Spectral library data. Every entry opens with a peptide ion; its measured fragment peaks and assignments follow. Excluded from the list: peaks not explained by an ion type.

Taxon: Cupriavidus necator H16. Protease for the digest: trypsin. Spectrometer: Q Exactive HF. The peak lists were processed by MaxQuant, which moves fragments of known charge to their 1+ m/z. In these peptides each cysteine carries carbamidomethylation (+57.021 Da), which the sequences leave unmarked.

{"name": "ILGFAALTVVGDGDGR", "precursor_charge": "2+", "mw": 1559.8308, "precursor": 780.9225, "m_z": [120.081, 175.119, 177.102, 199.181, 205.098, 219.113, 227.176, 232.141, 256.166, 276.134, 284.198, 290.151, 318.182, 347.169, 389.219, 404.189, 474.311, 502.304, 545.344, 573.340, 576.240, 675.306, 774.377, 875.424, 988.505, 1059.543, 1130.577, 1277.646, 1334.666], "rel_int": [0.539, 0.118, 0.150, 0.985, 0.139, 0.080, 0.591, 1.000, 0.095, 0.399, 0.494, 0.069, 0.225, 0.242, 0.204, 0.630, 0.075, 0.061, 0.079, 0.106, 0.324, 0.492, 0.214, 0.813, 0.418, 0.514, 0.477, 0.111, 0.399], "annotation": ["immonium F", "y1", "GF-CO internal", "a2", "GF internal", "FA internal", "b2", "y2", "AAL internal", "GFA internal", "b3", "FAA internal", "LGF internal", "y3", "LGFA internal", "y4", "a5", "b5", "a6", "b6", "y6", "y7", "y8", "y9", "y10", "y11", "y12", "y13", "y14"]}
Confidence: near certain, 99%